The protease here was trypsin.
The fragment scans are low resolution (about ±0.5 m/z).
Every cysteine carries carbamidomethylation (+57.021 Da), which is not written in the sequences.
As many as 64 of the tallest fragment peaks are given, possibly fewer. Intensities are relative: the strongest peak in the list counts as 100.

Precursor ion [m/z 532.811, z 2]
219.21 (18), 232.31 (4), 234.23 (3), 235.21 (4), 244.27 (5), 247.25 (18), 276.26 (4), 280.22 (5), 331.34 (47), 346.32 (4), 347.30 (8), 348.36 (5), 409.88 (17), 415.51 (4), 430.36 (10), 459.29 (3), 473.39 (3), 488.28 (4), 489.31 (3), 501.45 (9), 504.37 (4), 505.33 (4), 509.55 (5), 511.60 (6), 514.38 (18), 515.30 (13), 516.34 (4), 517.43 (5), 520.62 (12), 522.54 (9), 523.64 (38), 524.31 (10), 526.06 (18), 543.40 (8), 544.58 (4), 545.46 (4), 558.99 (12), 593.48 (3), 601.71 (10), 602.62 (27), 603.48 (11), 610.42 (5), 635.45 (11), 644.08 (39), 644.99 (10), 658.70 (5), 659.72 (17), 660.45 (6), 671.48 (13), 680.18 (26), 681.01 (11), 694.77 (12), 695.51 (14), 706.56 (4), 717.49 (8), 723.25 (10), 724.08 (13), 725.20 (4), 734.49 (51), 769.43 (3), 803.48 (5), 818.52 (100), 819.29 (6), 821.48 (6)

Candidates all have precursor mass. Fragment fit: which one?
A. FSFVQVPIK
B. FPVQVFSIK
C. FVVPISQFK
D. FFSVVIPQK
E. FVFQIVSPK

Candidate E.

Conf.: 99%
Annotated peaks: 219.21 a2 | 244.27 y2 | 247.25 b2 | 331.34 y3 | 409.88 y7^2 | 430.36 y4 | 504.37 b4-H2O | 523.64 p-H2O^2 | 543.40 y5 | 544.58 y5 iso1 | 635.45 b5 | 671.48 y6 | 706.56 a6 | 717.49 b6-NH3 | 734.49 b6 | 803.48 b7-H2O | 818.52 y7 | 821.48 b7